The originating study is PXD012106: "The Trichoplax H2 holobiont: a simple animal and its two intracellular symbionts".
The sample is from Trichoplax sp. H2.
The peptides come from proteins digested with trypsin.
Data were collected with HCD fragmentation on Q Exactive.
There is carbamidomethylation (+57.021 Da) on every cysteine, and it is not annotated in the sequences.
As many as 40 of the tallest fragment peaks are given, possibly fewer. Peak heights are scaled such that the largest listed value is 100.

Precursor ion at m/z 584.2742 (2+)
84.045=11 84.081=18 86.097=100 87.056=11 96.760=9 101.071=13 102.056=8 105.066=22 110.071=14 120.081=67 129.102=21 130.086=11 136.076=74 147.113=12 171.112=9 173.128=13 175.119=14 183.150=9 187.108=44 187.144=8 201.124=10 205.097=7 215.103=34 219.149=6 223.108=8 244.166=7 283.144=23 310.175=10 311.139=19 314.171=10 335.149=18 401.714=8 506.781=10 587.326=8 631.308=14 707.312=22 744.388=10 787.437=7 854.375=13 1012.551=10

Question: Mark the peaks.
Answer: 175.119 (y(1) +R), 335.149 (y(2) +C), 707.312 (y(6)), 854.375 (y(7) +F), 215.103 (b(2) +DV), 314.171 (b(3) +V), 187.108 (a(2)), 173.128 (int SI-CO), 201.124 (int SI), 205.097 (int FG), 86.097 (L/I immonium), 120.081 (F immonium)

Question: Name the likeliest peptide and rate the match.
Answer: DVVFGSIDCR (0.98)

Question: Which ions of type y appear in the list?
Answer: y1, y2, y6 and y7.

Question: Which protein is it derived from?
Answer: AAA+ ATPase domain-containing protein (TRIADDRAFT_59929, B3S6U2, Trichoplax adhaerens), residues 186 to 195.

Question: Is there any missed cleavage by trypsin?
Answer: No, none.

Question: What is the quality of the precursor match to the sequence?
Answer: Theoretical m/z 584.2768; mass error -4.4 ppm.